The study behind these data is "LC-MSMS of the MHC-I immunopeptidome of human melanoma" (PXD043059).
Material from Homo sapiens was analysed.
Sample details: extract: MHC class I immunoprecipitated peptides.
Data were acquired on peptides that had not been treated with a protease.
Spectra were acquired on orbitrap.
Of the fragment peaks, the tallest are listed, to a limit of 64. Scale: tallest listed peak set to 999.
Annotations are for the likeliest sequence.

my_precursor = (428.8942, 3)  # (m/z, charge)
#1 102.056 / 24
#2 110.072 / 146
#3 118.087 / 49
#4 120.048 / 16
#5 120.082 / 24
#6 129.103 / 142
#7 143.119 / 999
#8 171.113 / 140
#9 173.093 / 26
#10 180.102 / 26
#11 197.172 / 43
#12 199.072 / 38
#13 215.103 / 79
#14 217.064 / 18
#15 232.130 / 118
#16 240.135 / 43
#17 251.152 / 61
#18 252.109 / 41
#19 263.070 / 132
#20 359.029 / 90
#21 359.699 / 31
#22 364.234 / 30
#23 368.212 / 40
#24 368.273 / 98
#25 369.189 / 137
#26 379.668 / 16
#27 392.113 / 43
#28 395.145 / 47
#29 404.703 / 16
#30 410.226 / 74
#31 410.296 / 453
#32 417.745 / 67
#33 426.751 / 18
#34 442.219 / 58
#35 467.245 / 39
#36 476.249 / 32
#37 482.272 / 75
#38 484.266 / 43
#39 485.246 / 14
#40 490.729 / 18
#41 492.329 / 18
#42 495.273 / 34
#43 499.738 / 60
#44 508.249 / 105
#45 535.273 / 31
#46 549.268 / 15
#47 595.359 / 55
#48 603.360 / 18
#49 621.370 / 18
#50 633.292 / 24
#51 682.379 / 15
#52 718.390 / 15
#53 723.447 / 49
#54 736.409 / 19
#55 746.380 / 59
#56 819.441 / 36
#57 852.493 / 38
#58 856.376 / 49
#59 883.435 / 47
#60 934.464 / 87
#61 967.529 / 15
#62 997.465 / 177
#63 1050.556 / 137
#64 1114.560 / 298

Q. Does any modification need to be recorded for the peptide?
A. Yes - oxidation on M3.

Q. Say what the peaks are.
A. 118.09 y1 | 232.13 y2 | 369.19 y3 | 482.27 y4 | 595.36 y5 | 723.45 y6 | 852.49 y7 | 426.75 y7²⁺ | 967.53 y8 | 484.27 y8²⁺ | 1114.56 y9 | 171.11 b2 | 215.10 y2-NH3 | 417.75 y7-H2O²⁺ | 1050.56 y9-CH4SO | 549.27 y9-NH3²⁺ | 143.12 a2 | 251.15 LH internal | 252.11 HN internal | 263.07 M[+15.9949]D internal | 364.23 LLH internal | 392.11 M[+15.9949]DE internal | 492.33 KLLH internal | 102.06 imm. E | 110.07 imm. H

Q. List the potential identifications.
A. GLM[+15.9949]DEKLLHNV (prob. 0.99)

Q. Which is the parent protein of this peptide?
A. Microtubule-actin cross-linking factor 1, isoforms 1/2/3/4/5 (MACF1, Q9UPN3), residues 2358 to 2368.

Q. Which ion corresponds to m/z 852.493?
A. The peak at m/z 852.493 is assigned to y7, which represents the last 7 residues (EKLLHNV), charge 1+.

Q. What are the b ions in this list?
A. b2.

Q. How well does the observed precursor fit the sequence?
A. Error in ppm: +5.0 (calculated m/z 428.8921).